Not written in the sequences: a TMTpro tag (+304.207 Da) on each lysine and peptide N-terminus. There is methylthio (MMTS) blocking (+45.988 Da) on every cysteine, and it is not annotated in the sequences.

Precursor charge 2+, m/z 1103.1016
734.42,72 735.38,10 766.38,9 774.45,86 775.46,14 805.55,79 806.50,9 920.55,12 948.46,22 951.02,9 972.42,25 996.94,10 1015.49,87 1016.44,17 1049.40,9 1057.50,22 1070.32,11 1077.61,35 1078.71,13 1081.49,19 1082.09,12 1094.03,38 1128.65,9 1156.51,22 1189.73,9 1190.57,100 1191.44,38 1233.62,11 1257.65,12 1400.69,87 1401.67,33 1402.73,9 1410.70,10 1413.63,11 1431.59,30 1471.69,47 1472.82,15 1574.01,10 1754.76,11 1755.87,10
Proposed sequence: QDDTLAELPGSPPEK (high, 90%)
Modified residues: only the fixed ones | Calculated mass: 2204.1822 Da | Precursor mass error: +2.9 ppm | Cleavages seen: 5 of 14 | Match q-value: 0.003 | Protein match: Reticulon-3 (RTN3, O95197) | Residues: 443-457 | Protein's organism: Homo sapiens | Precursor neutral mass: 2204.189 Da | Order not fixed by the main ion series: Q1-A6, P9-S11, P12-E14
Peak labels:
734.42,72(n/a) 735.38,10(n/a) 766.38,9(n/a) 774.45,86(y4) 775.46,14(y4 M+1) 805.55,79(n/a) 806.50,9(n/a) 920.55,12(a6) 948.46,22(b6) 951.02,9(n/a) 972.42,25(n/a) 996.94,10(n/a) 1015.49,87(y7) 1016.44,17(y7 M+1) 1049.40,9(n/a) 1057.50,22(n/a) 1070.32,11(n/a) 1077.61,35(b7) 1078.71,13(b7 M+1) 1081.49,19(n/a) 1082.09,12(n/a) 1094.03,38(prec-18^2) 1128.65,9(y8) 1156.51,22(n/a) 1189.73,9(n/a) 1190.57,100(b8) 1191.44,38(b8 M+1) 1233.62,11(n/a) 1257.65,12(y9) 1400.69,87(n/a) 1401.67,33(n/a) 1402.73,9(n/a) 1410.70,10(n/a) 1413.63,11(b11-18) 1431.59,30(b11) 1471.69,47(n/a) 1472.82,15(n/a) 1574.01,10(n/a) 1754.76,11(b14) 1755.87,10(n/a)

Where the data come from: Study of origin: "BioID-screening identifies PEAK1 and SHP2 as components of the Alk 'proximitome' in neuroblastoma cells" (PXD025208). Source organism: Homo sapiens. The peptides result from digestion with trypsin. The spectra come from Orbitrap Fusion Lumos, and fragmentation was by CID. Fragments were measured at unit resolution, so match them within 0.5 m/z.